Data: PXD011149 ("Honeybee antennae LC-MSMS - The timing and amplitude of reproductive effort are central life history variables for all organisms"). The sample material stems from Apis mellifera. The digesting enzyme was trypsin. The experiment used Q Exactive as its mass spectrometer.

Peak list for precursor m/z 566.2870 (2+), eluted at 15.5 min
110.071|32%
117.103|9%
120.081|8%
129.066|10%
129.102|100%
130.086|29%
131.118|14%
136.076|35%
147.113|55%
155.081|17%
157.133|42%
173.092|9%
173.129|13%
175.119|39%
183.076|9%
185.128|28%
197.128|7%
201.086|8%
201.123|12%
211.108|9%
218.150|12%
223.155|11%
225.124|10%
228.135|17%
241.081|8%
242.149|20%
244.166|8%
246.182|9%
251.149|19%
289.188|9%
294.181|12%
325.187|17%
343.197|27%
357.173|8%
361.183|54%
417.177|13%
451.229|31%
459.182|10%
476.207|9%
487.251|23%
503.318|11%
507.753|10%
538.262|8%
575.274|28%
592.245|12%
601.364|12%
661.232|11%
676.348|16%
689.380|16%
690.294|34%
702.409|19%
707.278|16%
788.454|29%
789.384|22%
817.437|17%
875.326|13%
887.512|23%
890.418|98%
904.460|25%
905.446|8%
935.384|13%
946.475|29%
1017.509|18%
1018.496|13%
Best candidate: IQTVDVDGER (0.99)
Precursor mass error: +2.4 ppm
Bonds covered: 8 of 9
Protein: Ras-related protein Rab-35 (LOC100577870, A0A7M7GBD8)
Position in protein: 47-56
Neutral mass: 1130.559 Da
Order not shown by the fragments: G8-E9
Marked peaks:
110.071|32% (none)
117.103|9% (none)
120.081|8% (none)
129.066|10% (none)
129.102|100% (none)
130.086|29% (none)
131.118|14% (none)
136.076|35% (none)
147.113|55% (none)
155.081|17% (none)
157.133|42% (none)
173.092|9% (none)
173.129|13% (none)
175.119|39% (y1)
183.076|9% (none)
185.128|28% (none)
197.128|7% (none)
201.086|8% (none)
201.123|12% (none)
211.108|9% (none)
218.150|12% (none)
223.155|11% (none)
225.124|10% (b2-NH3)
228.135|17% (none)
241.081|8% (none)
242.149|20% (b2)
244.166|8% (none)
246.182|9% (none)
251.149|19% (none)
289.188|9% (none)
294.181|12% (none)
325.187|17% (b3-H2O)
343.197|27% (b3)
357.173|8% (none)
361.183|54% (y3)
417.177|13% (none)
451.229|31% (none)
459.182|10% (y4-NH3)
476.207|9% (y4)
487.251|23% (none)
503.318|11% (none)
507.753|10% (none)
538.262|8% (none)
575.274|28% (y5)
592.245|12% (none)
601.364|12% (none)
661.232|11% (none)
676.348|16% (none)
689.380|16% (none)
690.294|34% (y6)
702.409|19% (none)
707.278|16% (none)
788.454|29% (none)
789.384|22% (y7)
817.437|17% (none)
875.326|13% (none)
887.512|23% (none)
890.418|98% (y8)
904.460|25% (none)
905.446|8% (none)
935.384|13% (none)
946.475|29% (none)
1017.509|18% (none)
1018.496|13% (y9)
Likely interfering peptide: LAEDTGGQLVK, charge 2, m/z 565.81; its peaks: 147.113 [y1], 185.128 [b2], 246.182 [y2], 601.364 [y6], 702.409 [y7], 817.437 [y8], 946.475 [y9]